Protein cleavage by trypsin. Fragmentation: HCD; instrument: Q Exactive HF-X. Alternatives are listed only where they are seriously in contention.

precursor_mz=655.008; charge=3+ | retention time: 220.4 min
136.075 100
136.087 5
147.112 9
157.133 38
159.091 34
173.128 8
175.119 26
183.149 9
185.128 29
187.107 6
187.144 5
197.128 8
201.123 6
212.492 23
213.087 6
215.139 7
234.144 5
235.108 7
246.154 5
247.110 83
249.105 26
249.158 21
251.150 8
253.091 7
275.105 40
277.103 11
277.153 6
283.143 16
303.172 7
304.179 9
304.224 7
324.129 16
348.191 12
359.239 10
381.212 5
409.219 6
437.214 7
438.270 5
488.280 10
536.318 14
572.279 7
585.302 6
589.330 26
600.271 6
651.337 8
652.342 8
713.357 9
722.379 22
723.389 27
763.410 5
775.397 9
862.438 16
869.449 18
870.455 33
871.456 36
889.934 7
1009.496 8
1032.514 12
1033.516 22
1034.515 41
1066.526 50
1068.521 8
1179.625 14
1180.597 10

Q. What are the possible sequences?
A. LAYIADHLGFSWTELAR (99%)

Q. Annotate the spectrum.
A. 136.075 [imm Y], 157.133 [a2], 159.091 [imm W], 175.119 [y1], 185.128 [b2], 246.154 [y2], 324.129 [internal ADH], 348.191 [b3], 359.239 [y3], 437.214 [internal IADH], 488.280 [y4], 589.330 [y5], 862.438 [y7], 889.934 [y15(2+)], 1009.496 [y8], 1066.526 [y9]

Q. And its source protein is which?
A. Ankyrin-2 (Ank2, Q8C8R3, Mus musculus), residues 3526 to 3542 (other genes whose proteins hold it: 1).

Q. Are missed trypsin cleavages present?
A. The peptide contains none.